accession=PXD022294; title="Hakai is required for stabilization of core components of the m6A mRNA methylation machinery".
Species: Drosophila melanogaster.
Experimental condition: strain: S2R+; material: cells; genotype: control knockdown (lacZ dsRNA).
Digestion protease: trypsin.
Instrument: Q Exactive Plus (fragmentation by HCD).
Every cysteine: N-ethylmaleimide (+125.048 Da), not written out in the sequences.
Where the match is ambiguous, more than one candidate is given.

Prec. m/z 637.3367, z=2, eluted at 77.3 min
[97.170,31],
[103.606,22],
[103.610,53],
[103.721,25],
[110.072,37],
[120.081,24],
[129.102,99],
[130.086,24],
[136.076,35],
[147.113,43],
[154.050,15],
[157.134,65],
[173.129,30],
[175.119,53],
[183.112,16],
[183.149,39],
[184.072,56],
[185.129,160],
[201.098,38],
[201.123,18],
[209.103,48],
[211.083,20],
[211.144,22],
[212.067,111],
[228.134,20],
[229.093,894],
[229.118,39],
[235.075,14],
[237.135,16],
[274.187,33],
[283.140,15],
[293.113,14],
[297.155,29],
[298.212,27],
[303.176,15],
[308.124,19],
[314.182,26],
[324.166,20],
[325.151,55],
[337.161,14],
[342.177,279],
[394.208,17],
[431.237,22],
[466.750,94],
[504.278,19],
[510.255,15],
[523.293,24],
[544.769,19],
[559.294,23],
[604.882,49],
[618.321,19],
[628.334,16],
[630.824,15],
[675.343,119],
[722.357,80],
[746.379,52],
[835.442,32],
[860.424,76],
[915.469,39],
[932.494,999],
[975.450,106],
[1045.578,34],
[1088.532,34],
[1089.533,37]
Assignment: NNIPIYQQQR [0.99]
Mods: none; Calculated mass: 1272.6575 Da; Precursor error: +1.1 ppm; Share of listed intensity explained: 66%; Backbone bonds with an ion: 8 of 9; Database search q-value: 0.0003; Protein match: Jak pathway signal transduction adaptor molecule (Stam, Q9XTL2); Residues: 680-689; Protein's organism: Drosophila melanogaster; Measured neutral mass: 1272.659 Da
Peak assignments: 175.119 y1; 303.176 y2; 431.237 y3; 559.294 y4; 722.357 y5; 835.442 y6; 932.494 y7; 466.750 y7++; 1045.578 y8; 523.293 y8++; 229.093 b2; 342.177 b3; 915.469 y7-NH3; 211.083 b2-H2O; 212.067 b2-NH3; 324.166 b3-H2O; 325.151 b3-NH3; 201.098 a2; 314.182 a3; 628.334 parent-H2O++; 183.149 internal IP-CO; 211.144 internal IP; 228.134 internal NI; 136.076 imm(Y)